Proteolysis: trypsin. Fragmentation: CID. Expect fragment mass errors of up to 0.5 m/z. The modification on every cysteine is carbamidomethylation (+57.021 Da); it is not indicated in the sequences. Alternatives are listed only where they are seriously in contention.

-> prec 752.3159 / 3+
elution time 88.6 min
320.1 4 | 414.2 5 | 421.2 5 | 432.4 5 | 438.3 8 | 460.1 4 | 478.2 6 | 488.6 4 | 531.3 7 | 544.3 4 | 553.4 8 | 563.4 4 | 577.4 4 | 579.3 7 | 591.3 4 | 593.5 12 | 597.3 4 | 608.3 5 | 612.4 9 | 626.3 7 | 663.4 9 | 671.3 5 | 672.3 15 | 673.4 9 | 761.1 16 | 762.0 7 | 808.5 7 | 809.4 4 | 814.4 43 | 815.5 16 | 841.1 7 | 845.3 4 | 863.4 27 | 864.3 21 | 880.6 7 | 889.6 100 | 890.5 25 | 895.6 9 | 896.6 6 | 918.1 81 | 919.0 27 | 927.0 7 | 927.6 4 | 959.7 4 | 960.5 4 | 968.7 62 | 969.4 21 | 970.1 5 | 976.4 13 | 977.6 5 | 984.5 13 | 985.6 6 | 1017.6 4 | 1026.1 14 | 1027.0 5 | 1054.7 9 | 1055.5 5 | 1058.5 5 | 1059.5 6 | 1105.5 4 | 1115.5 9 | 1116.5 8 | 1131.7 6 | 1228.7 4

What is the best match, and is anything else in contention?
  M(ox)GDTGPCGPCTEIFYDHGPK (0.90)

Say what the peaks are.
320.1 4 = b3 | 414.2 5 = ? | 421.2 5 = b4 | 432.4 5 = ? | 438.3 8 = y4 | 460.1 4 = ? | 478.2 6 = b5 | 488.6 4 = ? | 531.3 7 = ? | 544.3 4 = ? | 553.4 8 = y5 | 563.4 4 = ? | 577.4 4 = ? | 579.3 7 = ? | 591.3 4 = ? | 593.5 12 = y15(3+) | 597.3 4 = ? | 608.3 5 = ? | 612.4 9 = y16(3+) | 626.3 7 = ? | 663.4 9 = ? | 671.3 5 = ? | 672.3 15 = ? | 673.4 9 = ? | 761.1 16 = y13(2+) | 762.0 7 = ? | 808.5 7 = ? | 809.4 4 = ? | 814.4 43 = ? | 815.5 16 = ? | 841.1 7 = y14(2+) | 845.3 4 = ? | 863.4 27 = y7 | 864.3 21 = ? | 880.6 7 = ? | 889.6 100 = y15(2+) | 890.5 25 = ? | 895.6 9 = ? | 896.6 6 = ? | 918.1 81 = y16(2+) | 919.0 27 = ? | 927.0 7 = ? | 927.6 4 = ? | 959.7 4 = ? | 960.5 4 = ? | 968.7 62 = y17(2+) | 969.4 21 = ? | 970.1 5 = ? | 976.4 13 = y8 | 977.6 5 = y8 isotope | 984.5 13 = ? | 985.6 6 = ? | 1017.6 4 = ? | 1026.1 14 = y18(2+) | 1027.0 5 = ? | 1054.7 9 = y19(2+) | 1055.5 5 = ? | 1058.5 5 = ? | 1059.5 6 = ? | 1105.5 4 = y9 | 1115.5 9 = ? | 1116.5 8 = ? | 1131.7 6 = ? | 1228.7 4 = ?

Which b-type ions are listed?
b3, b4 and b5.

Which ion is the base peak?
m/z: 889.6 | Ion: y15(2+) | Description: the last 15 residues (PCGPCTEIFYDHGPK), charge 2+